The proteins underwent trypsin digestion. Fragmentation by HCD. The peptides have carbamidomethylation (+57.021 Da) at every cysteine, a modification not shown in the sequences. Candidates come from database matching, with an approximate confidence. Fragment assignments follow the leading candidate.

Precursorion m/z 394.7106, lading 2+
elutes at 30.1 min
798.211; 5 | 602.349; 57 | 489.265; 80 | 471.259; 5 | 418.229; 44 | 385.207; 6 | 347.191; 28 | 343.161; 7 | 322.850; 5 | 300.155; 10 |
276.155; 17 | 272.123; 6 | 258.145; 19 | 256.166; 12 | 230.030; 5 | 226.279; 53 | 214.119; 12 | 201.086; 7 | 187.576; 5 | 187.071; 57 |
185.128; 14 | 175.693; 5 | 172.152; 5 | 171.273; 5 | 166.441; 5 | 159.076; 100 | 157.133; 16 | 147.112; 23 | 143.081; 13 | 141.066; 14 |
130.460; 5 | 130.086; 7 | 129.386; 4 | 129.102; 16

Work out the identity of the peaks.
147.112 y1 +K, 276.155 y2 +E, 347.191 y3 +A, 418.229 y4 +A, 489.265 y5 +A, 602.349 y6 +L, 187.071 b2 +DA, 300.155 b3 +L, 129.102 y1-H2O, 130.086 y1-NH3, 258.145 y2-H2O, 471.259 y5-H2O, 159.076 a2, 143.081 int(AA), 157.133 int(AL-CO), 185.128 int(AL), 201.086 int(AE), 214.119 int(AAA), 256.166 int(ALA), 272.123 int(AAE), 343.161 int(AAAE)

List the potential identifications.
DALAAAEK
How sure: very high

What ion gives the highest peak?
The ion a2 gives the peak at m/z 159.076; it corresponds to the first 2 residues (DA), charge 1+, minus CO.

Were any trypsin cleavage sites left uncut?
No missed cleavages.

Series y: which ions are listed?
y1, y2, y3, y4, y5 and y6.